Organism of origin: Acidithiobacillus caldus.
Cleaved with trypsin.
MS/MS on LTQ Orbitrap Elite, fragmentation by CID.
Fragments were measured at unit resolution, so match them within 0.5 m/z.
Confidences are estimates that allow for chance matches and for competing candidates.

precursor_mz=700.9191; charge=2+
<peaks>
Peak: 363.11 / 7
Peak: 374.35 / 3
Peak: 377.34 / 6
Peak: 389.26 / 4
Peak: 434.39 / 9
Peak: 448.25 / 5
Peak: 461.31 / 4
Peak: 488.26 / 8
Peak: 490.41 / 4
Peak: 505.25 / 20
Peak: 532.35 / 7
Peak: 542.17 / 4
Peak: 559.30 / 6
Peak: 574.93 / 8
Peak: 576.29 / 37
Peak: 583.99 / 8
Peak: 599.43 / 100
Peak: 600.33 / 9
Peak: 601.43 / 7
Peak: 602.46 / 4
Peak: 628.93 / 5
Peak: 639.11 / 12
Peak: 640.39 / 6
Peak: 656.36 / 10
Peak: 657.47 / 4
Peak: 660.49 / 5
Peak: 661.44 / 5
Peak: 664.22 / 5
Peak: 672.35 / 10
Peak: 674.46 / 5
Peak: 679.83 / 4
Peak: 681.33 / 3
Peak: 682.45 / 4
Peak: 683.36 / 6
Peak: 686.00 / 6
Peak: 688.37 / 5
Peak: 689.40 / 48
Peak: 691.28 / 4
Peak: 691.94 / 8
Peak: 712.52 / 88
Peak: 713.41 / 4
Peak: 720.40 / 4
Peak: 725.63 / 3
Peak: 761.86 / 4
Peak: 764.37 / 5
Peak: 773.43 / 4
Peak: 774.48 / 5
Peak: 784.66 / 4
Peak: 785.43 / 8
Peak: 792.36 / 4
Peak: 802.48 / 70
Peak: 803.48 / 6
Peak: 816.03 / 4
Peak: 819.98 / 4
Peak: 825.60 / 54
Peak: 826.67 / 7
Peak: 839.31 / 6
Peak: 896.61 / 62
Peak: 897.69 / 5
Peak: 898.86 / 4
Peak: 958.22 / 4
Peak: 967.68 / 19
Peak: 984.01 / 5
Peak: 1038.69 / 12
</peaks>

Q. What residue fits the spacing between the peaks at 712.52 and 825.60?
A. The separation is 113.08, consistent with leucine or isoleucine (L/I) at residue mass 113.08.

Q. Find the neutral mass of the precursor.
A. Evaluating 2 × (m/z − 1.00728) gives 1399.824 Da.

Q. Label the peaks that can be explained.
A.
389.26 y3 +LTR
599.43 y5 +PI
712.52 y6 +I
825.60 y7 +L
896.61 y8 +A
967.68 y9 +A
1038.69 y10 +A
363.11 b3 +YAQ
434.39 b4 +A
505.25 b5 +A
576.29 b6 +A
689.40 b7 +L
802.48 b8 +I
574.93 y11-H2O^2
488.26 b5-NH3
559.30 b6-NH3
672.35 b7-NH3
785.43 b8-NH3
774.48 a8
600.33 y5 isotope
713.41 y6 isotope
803.48 b8 isotope
826.67 y7 isotope
897.69 y8 isotope

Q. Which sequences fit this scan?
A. YAQAAALIPILTR - confident

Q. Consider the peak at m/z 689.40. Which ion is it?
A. m/z 689.40 = b7; the first 7 residues (YAQAAAL), charge 1+.

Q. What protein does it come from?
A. Tetratricopeptide repeat protein (BAE27_08460, A0A1E7Z0I5), residues 169 to 181.

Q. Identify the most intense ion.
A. Peak at m/z 599.43, assigned y5: the last 5 residues (PILTR), charge 1+.

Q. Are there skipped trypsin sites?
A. Count: 0.